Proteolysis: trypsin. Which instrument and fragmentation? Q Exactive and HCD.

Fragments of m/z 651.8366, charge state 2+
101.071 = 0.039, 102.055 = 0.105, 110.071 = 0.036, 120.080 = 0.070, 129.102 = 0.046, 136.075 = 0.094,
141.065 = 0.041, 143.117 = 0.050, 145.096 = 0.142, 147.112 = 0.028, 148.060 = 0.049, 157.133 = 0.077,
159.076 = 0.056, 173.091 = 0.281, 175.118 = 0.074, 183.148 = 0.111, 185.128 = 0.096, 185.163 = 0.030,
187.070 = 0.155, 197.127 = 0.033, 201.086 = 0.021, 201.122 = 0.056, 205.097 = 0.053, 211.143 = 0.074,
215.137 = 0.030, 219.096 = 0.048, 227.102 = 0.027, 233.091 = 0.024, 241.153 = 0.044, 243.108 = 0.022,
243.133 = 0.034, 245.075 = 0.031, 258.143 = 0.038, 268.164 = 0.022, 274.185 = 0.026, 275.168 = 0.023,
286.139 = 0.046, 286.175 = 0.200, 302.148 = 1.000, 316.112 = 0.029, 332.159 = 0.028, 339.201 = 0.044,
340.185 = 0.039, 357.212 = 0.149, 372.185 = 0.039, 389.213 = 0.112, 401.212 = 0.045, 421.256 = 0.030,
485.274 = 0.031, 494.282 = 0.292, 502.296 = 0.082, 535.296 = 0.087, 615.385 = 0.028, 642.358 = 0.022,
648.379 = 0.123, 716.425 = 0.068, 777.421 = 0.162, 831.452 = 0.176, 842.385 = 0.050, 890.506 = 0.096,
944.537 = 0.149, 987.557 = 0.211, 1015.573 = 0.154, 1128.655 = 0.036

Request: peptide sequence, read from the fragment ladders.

The precursor is at m/z 651.8366, its charge is 2+, and its neutral mass is 1301.659 Da.

y series, read from the C-terminus, beginning at water plus a proton (19.018):
y1 175.118: +156.100 = R
y2 274.185: +99.067 = V
y3 421.256: +147.071 = F
y4 535.296: +114.040 = N
y5 648.379: +113.083 = L/I
y6 777.421: +129.042 = E
y7 890.506: +113.085 = L/I
y8 987.557: +97.051 = P
Gap from the last y ion to MH+: 315.11 = a gap, perhaps E + W

b ladder from the N-terminus, baseline proton = 1.007:
b 187.070: +186.063 = a gap, perhaps W, or A + D, or E + G
b 316.112: +129.042 = E

Reading, N- to C-terminus: <186.063>EPLELNFVR (unresolved stretches are given as masses). Mass does not tell L from I, so L stands for either.

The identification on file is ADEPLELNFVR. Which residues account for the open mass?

The gap of 186.063 is AD, calculated 186.064.
Calculated mass 1301.662 Da; observed 1301.659 Da.

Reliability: 99%
Explained peaks: {"imm(E)": 102.055, "imm(F)": 120.080, "a2": 159.076, "y1": 175.118, "b2": 187.070, "y2": 274.185, "b3": 316.112, "int EPL": 340.185, "y6++": 389.213, "y3": 421.256, "y8-H2O++": 485.274, "y8++": 494.282, "y4": 535.296, "y5": 648.379, "y6": 777.421, "y7": 890.506, "y8": 987.557}